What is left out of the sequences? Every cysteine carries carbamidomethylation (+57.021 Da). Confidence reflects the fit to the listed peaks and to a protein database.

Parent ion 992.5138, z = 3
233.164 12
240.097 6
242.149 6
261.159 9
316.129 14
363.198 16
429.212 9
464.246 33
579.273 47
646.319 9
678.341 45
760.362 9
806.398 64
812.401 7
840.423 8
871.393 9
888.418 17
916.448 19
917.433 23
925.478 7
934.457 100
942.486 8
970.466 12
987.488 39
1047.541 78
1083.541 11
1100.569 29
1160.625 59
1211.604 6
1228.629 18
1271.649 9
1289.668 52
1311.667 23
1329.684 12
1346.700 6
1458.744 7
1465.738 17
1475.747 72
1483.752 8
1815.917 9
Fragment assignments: y3 363.20, y4 464.25, y5 579.27, y6 678.34, y7 806.40, y8 934.46, y9 1047.54, y10 1160.63, y11 1289.67, y12 1475.75, b2 261.16, b5 646.32, b6 760.36, b7 888.42, b8 987.49, b9 1100.57, b10 1228.63, b11 1329.68, y8-H2O 916.45, y8-NH3 917.43, y11-H2O 1271.65, b7-NH3 871.39, b8-NH3 970.47, b9-NH3 1083.54, b10-NH3 1211.60, b11-H2O 1311.67, b12-NH3 1483.75, a2 233.16, internal LQ 242.15, internal WE 316.13, internal WEL 429.21
Rank 1: FLEQQNQVLQTK[Carbamyl]WELLQQVDTSTR (confidence 90%)
Elemental formula: C130H207N37O43; Precursor error: +1.6 ppm; Matched intensity: 92%; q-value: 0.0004; From protein: Keratin, type II cytoskeletal 1 (KRT1, P04264); Protein positions: 200-223; Taxon: Homo sapiens; Neutral mass: 2974.520 Da; Residues the ladder does not order: F1-L2, E3-Q5, S22-R24

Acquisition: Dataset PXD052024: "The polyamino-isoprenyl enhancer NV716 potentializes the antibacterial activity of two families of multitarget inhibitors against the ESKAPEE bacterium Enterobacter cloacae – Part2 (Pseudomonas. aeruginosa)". The origin of the sample is Pseudomonas aeruginosa BWHPSA046. Conditions of this sample: strain: PAO1; material: total cell lysate; extract: streptavidin enrichment of desthiobiotin-clicked proteins. Proteolytic enzyme: trypsin. Mass spectrometer: Q Exactive Plus. Note that fragments of known charge are reported as if singly charged.